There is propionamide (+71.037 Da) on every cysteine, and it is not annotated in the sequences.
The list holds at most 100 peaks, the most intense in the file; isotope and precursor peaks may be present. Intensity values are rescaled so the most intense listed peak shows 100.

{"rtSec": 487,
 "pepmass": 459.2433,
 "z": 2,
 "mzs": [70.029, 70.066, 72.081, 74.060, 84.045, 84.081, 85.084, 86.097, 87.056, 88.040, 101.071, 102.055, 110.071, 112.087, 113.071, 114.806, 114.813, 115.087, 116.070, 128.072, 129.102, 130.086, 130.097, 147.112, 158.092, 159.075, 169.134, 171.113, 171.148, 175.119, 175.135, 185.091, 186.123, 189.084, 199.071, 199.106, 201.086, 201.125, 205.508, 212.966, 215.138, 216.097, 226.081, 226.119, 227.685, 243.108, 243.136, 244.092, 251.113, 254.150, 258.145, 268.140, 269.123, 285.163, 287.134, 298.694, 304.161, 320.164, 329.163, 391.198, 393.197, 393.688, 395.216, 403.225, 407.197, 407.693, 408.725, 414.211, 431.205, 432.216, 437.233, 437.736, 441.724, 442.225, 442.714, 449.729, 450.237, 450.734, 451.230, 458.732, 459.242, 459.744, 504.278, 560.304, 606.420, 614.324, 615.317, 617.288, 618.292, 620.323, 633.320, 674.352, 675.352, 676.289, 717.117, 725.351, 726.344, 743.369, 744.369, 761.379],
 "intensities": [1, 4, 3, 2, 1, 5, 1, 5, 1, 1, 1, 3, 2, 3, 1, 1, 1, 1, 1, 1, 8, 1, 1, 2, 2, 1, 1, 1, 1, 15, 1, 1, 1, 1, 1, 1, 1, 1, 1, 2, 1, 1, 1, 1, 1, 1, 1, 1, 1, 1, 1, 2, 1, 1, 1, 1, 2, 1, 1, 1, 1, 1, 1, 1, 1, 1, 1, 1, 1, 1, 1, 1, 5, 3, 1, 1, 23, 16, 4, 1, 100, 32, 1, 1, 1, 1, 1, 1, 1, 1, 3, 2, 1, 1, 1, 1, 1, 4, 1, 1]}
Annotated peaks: 175.119 (y1 +R), 304.161 (y2 +E), 403.225 (y3 +V), 504.278 (y4 +T), 633.320 (y5 +E), 395.216 (y6^2 +R), 285.163 (b2 +QR), 414.211 (b3 +E), 614.324 (b5 +TV), 743.369 (b6 +E), 158.092 (y1-NH3), 287.134 (y2-NH3), 268.140 (b2-NH3), 725.351 (b6-H2O), 726.344 (b6-NH3), 101.071 (a1), 450.237 (p-H2O^2), 459.242 (p^2), 201.125 (TV internal), 72.081 (imm(V)), 74.060 (imm(T)), 84.045 (imm(E-H2O)), 102.055 (imm(E)), 112.087 (imm(R-NH3)), 459.744 (p^2 M+1), 744.369 (b6 M+1)
Peptide candidates:
#1 QRETVER (99%)
Modifications: none | Chemical formula: C36H64N14O14 | Theoretical neutral mass: 916.4726 Da | Intensity explained: 66% | Cleavages seen: 6 of 6 | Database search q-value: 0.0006 | Species: Bos taurus | Measured neutral mass: 916.472 Da | Residues the ladder does not order: none

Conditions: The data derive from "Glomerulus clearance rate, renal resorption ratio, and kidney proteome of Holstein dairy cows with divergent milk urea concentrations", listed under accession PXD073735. The sample originates from Bos taurus. The sample: strain: German Holstein; material: kidney cortex and medulla; medium: total mixed ration, 15% crude protein. Digestion of the proteins employed trypsin. The instrument used was Q Exactive HF.